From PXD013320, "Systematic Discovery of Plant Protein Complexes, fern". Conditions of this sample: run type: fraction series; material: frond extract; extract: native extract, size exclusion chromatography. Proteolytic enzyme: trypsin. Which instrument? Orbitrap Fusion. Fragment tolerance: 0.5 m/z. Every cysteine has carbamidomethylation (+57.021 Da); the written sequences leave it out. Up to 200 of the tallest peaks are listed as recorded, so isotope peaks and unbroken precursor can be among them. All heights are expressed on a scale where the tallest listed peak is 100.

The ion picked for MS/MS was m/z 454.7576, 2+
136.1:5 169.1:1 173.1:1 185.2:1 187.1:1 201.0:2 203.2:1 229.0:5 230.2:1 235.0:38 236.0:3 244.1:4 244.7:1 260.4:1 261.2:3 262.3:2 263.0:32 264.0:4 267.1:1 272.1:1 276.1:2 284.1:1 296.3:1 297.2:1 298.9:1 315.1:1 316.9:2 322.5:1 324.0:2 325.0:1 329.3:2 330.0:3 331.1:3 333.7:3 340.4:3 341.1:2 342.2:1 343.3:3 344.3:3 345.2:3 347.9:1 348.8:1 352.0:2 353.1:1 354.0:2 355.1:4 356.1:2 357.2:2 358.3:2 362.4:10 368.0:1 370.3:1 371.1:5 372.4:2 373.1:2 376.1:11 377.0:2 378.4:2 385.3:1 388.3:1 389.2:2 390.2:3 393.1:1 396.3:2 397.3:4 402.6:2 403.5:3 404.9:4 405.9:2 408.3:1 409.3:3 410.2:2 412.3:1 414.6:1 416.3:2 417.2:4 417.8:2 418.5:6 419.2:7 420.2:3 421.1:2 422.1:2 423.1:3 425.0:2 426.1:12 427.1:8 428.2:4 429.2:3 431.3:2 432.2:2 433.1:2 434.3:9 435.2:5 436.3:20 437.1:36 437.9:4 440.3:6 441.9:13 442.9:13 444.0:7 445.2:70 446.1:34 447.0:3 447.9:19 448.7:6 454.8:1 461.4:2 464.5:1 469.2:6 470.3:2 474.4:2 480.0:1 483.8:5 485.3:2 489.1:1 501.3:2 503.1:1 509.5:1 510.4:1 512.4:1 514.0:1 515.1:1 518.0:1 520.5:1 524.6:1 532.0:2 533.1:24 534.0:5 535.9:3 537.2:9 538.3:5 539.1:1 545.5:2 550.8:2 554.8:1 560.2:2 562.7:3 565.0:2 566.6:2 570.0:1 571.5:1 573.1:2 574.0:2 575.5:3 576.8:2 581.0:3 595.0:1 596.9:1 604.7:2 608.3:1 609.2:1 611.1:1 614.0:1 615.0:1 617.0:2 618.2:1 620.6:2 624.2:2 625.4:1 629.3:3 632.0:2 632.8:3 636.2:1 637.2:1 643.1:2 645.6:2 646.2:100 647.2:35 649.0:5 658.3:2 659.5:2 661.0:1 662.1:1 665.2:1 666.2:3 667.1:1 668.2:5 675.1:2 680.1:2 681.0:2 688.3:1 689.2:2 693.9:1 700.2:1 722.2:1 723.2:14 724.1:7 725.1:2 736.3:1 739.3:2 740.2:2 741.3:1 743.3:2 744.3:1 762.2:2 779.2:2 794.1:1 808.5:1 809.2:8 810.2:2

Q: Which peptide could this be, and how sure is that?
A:
1) VYLSTPTK [95%]

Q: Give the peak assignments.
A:
a2 235.0
b2 263.0
b3 376.1
b3 13C 377.0
y5 533.1
y5 13C 534.0
y6 646.2
y6 13C 647.2
b7 762.2
y7 809.2
y7 13C 810.2